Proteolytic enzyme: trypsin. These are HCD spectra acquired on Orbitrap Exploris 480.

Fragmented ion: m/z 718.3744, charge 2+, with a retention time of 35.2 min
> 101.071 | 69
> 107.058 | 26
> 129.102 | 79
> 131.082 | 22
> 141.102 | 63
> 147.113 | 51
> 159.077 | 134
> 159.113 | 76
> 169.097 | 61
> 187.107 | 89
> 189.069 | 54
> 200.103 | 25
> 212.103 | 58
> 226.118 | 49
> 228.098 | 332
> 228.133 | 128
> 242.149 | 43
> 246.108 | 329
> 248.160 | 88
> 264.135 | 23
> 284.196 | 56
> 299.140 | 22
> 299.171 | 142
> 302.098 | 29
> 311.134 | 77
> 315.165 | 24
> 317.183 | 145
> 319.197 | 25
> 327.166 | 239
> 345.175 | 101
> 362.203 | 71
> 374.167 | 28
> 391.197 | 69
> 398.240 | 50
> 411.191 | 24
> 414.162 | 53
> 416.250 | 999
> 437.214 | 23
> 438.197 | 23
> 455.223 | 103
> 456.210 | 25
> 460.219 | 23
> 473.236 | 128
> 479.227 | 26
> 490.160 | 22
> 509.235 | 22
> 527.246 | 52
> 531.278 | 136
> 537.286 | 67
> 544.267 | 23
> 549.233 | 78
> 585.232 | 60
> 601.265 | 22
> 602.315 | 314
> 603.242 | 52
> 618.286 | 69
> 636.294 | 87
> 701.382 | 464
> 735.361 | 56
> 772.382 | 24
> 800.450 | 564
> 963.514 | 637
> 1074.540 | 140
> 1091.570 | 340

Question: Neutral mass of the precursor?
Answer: 1434.734 Da = 2 × (m/z − 1.00728).

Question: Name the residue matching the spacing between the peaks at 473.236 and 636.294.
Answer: The residue mass of tyrosine (Y) is 163.063, which matches the gap of 163.058.

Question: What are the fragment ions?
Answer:
m/z 147.113: y1 +K
m/z 248.160: y2 +T
m/z 319.197: y3 +A
m/z 416.250: y4 +P
m/z 531.278: y5 +D
m/z 602.315: y6 +A
m/z 701.382: y7 +V
m/z 800.450: y8 +V
m/z 963.514: y9 +Y
m/z 1091.570: y10 +Q
m/z 159.077: b2 +TG
m/z 246.108: b3 +S
m/z 345.175: b4 +V
m/z 473.236: b5 +Q
m/z 636.294: b6 +Y
m/z 735.361: b7 +V
m/z 129.102: y1-H2O
m/z 398.240: y4-H2O
m/z 1074.540: y10-NH3
m/z 537.286: y10-H2O^2+
m/z 228.098: b3-H2O
m/z 327.166: b4-H2O
m/z 455.223: b5-H2O
m/z 456.210: b5-NH3
m/z 618.286: b6-H2O
m/z 131.082: a2
m/z 317.183: a4
m/z 141.102: internal PA-CO
m/z 159.113: internal SV-CO
m/z 169.097: internal PA
m/z 187.107: internal SV
m/z 228.133: internal VQ
m/z 315.165: internal SVQ
m/z 391.197: internal VQY
m/z 101.071: imm Q

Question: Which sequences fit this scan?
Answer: TGSVQYVVADPATK
Confidence: 0.99

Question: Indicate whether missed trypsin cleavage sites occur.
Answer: There are none.